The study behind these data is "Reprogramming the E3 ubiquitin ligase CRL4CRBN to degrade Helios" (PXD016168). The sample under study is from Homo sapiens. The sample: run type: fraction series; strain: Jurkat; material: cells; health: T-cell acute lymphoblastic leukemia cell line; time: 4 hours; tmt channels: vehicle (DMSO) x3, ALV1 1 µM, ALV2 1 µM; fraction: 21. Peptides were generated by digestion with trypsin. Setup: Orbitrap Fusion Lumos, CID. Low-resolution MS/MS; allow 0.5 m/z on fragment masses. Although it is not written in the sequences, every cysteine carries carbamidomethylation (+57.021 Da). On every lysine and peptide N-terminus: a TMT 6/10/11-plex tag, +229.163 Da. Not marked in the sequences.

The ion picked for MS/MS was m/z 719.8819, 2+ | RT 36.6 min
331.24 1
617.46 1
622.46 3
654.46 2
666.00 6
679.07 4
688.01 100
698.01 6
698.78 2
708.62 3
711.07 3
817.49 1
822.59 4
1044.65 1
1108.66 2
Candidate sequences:
1. TYQVTPM[Oxidation]TPR [strong, 90%]
Modified residues: oxidation on M7 | Molecular formula: C60[13C]4H104N15[15N]O19S | Monoisotopic mass: 1437.7489 Da | Precursor mass error: +0.2 ppm | From protein: Disks large-associated protein 5 (DLGAP5, Q15398) | Position in protein: 322-331 | Organism: Homo sapiens | Neutral mass: 1437.749 Da
Peak labels: 817.49: y7 | 1108.66: y9 | 331.24: b1 | 622.46: b3 | 822.59: b5 | 711.07: p-H2O(2+)